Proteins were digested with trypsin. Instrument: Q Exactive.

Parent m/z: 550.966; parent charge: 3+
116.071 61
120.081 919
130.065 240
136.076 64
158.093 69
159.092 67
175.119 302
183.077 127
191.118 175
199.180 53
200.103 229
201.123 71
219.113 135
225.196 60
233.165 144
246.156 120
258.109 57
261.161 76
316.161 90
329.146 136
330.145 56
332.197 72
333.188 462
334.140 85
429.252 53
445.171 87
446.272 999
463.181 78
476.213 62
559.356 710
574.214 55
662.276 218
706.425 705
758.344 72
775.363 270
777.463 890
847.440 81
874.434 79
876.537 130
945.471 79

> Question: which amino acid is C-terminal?
Residue: arginine (R).

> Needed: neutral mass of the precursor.
In daltons, 1649.876, from (m/z − 1.00728) × 3.

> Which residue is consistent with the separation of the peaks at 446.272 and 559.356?
Here the gap is 113.084, a match for leucine or isoleucine (L/I) with its residue mass of 113.084.

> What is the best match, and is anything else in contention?
AQEFADLVAFLLSAR (confident, 99%)

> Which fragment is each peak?
175.119,y1+
246.156,y2+
333.188,y3+
446.272,y4+
559.356,y5+
706.425,y6+
777.463,y7+
876.537,y8+
200.103,b2+
329.146,b3+
476.213,b4+
662.276,b6+
775.363,b7+
874.434,b8+
945.471,b9+
158.093,y1-NH3+
316.161,y3-NH3+
183.077,b2-NH3+
191.118,internal-FA-CO
201.123,internal-LS
219.113,internal-FA
233.165,internal-FL-CO
258.109,internal-QE
261.161,internal-FL
332.197,internal-AFL
334.140,internal-FAD
463.181,internal-EFAD
120.081,immonium F

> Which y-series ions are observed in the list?
y1, y2, y3, y4, y5, y6, y7 and y8.